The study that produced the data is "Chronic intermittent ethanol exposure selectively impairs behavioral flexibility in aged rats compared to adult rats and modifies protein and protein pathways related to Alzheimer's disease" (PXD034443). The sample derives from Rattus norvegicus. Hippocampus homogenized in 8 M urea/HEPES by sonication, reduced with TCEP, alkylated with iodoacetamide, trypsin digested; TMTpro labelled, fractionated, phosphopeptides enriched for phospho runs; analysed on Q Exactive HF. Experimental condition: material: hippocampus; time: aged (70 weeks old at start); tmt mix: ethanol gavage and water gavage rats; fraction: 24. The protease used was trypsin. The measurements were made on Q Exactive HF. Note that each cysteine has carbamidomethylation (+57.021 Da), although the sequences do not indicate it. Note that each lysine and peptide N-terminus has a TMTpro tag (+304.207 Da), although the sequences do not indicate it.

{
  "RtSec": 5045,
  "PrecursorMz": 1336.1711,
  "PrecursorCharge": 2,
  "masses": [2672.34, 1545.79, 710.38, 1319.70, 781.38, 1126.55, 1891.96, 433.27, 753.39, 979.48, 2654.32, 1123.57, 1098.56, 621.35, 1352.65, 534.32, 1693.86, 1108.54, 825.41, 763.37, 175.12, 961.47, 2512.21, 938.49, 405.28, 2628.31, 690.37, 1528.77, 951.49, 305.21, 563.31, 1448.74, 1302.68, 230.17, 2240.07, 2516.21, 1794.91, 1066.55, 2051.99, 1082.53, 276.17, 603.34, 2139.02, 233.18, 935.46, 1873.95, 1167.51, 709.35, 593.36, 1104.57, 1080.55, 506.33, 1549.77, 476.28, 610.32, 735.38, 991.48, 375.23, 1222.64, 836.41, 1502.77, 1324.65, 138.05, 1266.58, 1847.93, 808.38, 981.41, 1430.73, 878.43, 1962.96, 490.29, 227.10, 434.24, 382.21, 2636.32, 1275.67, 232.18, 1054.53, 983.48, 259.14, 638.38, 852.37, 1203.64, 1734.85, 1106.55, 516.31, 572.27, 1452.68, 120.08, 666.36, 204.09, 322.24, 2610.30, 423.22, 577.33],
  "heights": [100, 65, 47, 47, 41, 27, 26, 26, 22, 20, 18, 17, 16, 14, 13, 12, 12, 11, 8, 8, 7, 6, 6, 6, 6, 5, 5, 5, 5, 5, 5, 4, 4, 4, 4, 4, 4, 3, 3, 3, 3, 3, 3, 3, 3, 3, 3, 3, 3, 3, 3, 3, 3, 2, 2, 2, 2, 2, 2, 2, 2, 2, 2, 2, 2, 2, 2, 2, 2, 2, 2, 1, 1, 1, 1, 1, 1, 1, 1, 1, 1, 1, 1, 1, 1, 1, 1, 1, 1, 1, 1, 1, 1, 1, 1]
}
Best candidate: QTSCPTFPEPVGQLDFSTVTR
How sure: 99%
Elemental formula: C111[13C]7H184N28[15N]2O38S
Mass error: -0.3 ppm
Bonds covered: 20 of 20
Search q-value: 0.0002
Measured neutral mass: 2670.328 Da
Residues the ladder does not order: none
Explained peaks: 120.08 -> immonium F | 175.12 -> y(1) | 227.10 -> internal PE | 259.14 -> y(2)-NH3 | 276.17 -> y(2) | 305.21 -> intact tag | 375.23 -> y(3) | 382.21 -> internal PVGQ | 405.28 -> a(1) | 423.22 -> internal PEPV | 433.27 -> b(1) | 476.28 -> y(4) | 506.33 -> a(2) | 516.31 -> b(2)-H2O | 534.32 -> b(2) | 563.31 -> y(5) | 572.27 -> internal PTFPE | 593.36 -> a(3) | 603.34 -> b(3)-H2O | 610.32 -> internal PVGQLD | 621.35 -> b(3) | 710.38 -> y(6) | 753.39 -> a(4) | 763.37 -> b(4)-H2O | 781.38 -> b(4) | 808.38 -> y(7)-NH3 | 825.41 -> y(7) | 878.43 -> b(5) | 938.49 -> y(8) | 951.49 -> a(6) | 961.47 -> b(6)-H2O | 979.48 -> b(6) | 1066.55 -> y(9) | 1098.56 -> a(7) | 1106.55 -> y(10)-NH3 | 1108.54 -> b(7)-H2O | 1123.57 -> y(10) | 1126.55 -> b(7) | 1222.64 -> y(11) | 1302.68 -> y(12)-NH3 | 1319.70 -> y(12) | 1324.65 -> a(9) | 1352.65 -> b(9) | 1430.73 -> y(13)-H2O | 1448.74 -> y(13) | 1528.77 -> y(14)-NH3 | 1545.79 -> y(14) | 1873.95 -> y(17)-NH3